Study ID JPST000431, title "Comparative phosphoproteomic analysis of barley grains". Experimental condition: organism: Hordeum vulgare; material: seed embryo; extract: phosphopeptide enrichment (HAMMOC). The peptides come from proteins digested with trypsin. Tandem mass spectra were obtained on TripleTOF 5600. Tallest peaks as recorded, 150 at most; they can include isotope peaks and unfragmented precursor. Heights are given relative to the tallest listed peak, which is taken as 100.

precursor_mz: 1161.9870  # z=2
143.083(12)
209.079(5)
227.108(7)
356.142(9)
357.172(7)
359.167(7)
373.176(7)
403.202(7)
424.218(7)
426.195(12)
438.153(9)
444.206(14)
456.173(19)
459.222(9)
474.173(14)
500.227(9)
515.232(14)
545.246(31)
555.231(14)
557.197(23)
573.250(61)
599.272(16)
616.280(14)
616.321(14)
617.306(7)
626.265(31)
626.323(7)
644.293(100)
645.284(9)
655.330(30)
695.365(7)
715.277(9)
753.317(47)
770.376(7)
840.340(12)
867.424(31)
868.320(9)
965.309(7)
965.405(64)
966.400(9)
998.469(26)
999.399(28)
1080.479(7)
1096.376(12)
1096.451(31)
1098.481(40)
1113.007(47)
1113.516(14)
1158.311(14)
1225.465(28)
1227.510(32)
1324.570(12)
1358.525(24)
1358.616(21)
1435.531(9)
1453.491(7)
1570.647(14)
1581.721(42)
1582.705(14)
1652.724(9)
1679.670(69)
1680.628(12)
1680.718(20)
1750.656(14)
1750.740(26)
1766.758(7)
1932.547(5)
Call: AAESDVAPEEVEMPDPVS[+79.9663]ENK
Confidence in the match: 0.99
Mods: phosphorylation on S18
Formula: C93H148N23O42PS
Calculated monoisotopic mass: 2321.9611 Da
Precursor error: -0.7 ppm
Intensity explained: 66%
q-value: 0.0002
Residues whose order the peaks leave open: E3-D5, P8-E10, P14-D15, P16-V17, S18-K21
Assigned peaks: 143.08: b2, 356.14: internal PEE, 373.18: y3-NH3, 456.17: b5-H2O, 459.22: y4-H3PO4, 474.17: b5, 555.23: b6-H2O, 557.20: y4, 573.25: b6, 626.27: b7-H2O, 644.29: b7, 655.33: y6-H3PO4, 753.32: y6, 770.38: y7-H3PO4, 840.34: y14++, 867.42: y8-H3PO4, 965.41: y8, 966.40: y8 isotope, 998.47: y9-H3PO4, 1080.48: b11-H2O, 1096.45: y9, 1098.48: b11, 1113.01: prec-H3PO4++, 1113.52: prec-H3PO4++ isotope, 1225.47: y10, 1324.57: y11, 1570.65: b15, 1581.72: y14-H3PO4, 1652.72: y15-H3PO4, 1679.67: y14, 1750.74: y15, 1766.76: b17